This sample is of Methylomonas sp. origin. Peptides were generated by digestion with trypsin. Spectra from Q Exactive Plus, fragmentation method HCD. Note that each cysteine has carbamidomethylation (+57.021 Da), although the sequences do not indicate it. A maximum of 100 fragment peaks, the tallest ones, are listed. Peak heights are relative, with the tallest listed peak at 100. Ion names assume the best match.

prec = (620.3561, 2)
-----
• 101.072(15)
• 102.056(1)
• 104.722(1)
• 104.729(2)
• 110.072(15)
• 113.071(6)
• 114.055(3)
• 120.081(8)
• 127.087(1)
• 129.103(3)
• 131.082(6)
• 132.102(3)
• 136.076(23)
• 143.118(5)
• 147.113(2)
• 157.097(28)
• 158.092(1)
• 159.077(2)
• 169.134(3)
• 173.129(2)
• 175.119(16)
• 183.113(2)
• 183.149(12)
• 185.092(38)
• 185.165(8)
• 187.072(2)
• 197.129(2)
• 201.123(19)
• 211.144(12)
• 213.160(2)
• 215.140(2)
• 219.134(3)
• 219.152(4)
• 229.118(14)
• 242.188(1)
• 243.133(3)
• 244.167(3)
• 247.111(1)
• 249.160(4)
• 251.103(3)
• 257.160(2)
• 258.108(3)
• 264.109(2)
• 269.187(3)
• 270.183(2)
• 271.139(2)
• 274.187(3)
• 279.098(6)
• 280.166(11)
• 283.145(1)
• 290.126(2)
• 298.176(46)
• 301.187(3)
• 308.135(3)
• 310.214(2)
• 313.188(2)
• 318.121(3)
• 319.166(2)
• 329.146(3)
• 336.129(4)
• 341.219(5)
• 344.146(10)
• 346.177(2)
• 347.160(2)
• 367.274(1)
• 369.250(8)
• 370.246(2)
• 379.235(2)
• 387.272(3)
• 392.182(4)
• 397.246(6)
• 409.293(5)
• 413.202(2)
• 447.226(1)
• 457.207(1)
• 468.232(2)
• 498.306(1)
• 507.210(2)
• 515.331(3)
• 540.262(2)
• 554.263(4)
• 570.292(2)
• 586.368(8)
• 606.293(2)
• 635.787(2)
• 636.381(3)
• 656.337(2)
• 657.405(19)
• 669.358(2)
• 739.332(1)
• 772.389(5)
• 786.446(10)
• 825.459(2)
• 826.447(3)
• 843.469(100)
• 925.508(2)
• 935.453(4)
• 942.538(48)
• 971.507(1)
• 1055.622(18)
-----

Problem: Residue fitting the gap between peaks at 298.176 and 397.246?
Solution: The match is valine (V): gap 99.070, residue mass 99.068.

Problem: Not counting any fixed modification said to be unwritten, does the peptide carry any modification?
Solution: Nope.

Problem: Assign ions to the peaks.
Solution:
y1	175.119
y2	274.187
y3	387.272
y4	515.331
y5	586.368
y6	657.405
y7	786.446
y8	843.469
y9	942.538
y10	1055.622
b2	185.092
b3	298.176
b4	397.246
y1-NH3	158.092
y2-NH3	257.160
y3-NH3	370.246
y4-NH3	498.306
y8-H2O	825.459
y8-NH3	826.447
y9-NH3	925.508
b3-H2O	280.166
b4-H2O	379.235
a2	157.097
a3	270.183
a4	369.250
int. GE-CO	159.077
int. PL-CO	183.149
int. LV-CO	185.165
int. GE	187.072
int. PL	211.144
int. LV	213.160
int. GEA	258.108
int. AAQ	271.139
int. PLV	310.214
int. AQL	313.188
int. GEAA	329.146
int. QLV	341.219
imm. Q	101.072
imm. E	102.056

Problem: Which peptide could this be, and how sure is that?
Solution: SPLVGEAAQLVR
Confidence: 99%

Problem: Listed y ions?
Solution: y1, y2, y3, y4, y5, y6, y7, y8, y9 and y10.

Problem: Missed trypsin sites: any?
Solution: None were missed.

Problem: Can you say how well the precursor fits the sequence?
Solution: By calculation the m/z is 620.3564, which means an error of -0.5 ppm.